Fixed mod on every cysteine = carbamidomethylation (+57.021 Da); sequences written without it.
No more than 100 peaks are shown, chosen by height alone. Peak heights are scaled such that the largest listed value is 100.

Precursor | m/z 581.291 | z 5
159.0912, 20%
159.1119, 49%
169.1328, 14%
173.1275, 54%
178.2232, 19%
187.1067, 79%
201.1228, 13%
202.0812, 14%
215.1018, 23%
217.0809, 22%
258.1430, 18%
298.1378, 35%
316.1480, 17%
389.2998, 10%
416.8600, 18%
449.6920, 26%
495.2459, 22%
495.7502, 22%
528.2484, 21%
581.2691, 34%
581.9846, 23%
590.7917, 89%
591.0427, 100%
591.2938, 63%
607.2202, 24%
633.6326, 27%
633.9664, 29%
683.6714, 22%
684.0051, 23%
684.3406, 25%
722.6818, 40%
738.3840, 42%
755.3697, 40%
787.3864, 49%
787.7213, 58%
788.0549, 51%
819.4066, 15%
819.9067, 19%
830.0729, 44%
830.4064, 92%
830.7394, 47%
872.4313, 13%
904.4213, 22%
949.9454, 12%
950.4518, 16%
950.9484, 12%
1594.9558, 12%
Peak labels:
* 528.2484 = y4
* 738.3840 = y6
* 495.2459 = y8^2+
* 416.8600 = y11^3+
* 683.6714 = y18^3+
* 787.3864 = y21^3+
* 830.0729 = y23^3+
* 215.1018 = b2
* 316.1480 = b3
* 872.4313 = y16-H2O^2+
* 298.1378 = b3-H2O
* 187.1067 = a2
* 258.1430 = int TVG
* 495.7502 = y8^2+ isotope
* 684.0051 = y18^3+ isotope
* 684.3406 = y18^3+ 2nd isotope
* 787.7213 = y21^3+ isotope
* 788.0549 = y21^3+ 2nd isotope
* 830.4064 = y23^3+ isotope
* 830.7394 = y23^3+ 2nd isotope
Proposed peptides:
- DVTVGAPVDMRPFAVVSGDHNPIHTDR (fairly confident)
Chemical formula: C125H196N38O40S
Theoretical neutral mass: 2901.4192 Da
Explained intensity: 47%
Bond coverage: 9 of 26
Neutral mass: 2901.419 Da

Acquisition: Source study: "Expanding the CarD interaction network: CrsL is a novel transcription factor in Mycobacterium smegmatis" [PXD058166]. Sample species: Mycolicibacterium smegmatis. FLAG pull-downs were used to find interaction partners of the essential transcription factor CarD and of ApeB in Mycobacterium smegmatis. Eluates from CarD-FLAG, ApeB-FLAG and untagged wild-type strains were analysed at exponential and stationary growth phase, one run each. Sample details: material: cells; genotype: ApeB-FLAG; treatment: anhydrotetracycline induction; dose: 10 ng/mL anhydrotetracycline; time: stationary phase (24 h); medium: Middlebrook 7H9 with 0.2% glycerol and 0.05% Tween 80; extract: anti-FLAG immunoprecipitation eluate. Digestion: trypsin. The fragmentation method was HCD, and the measurements were made on Orbitrap Fusion Lumos.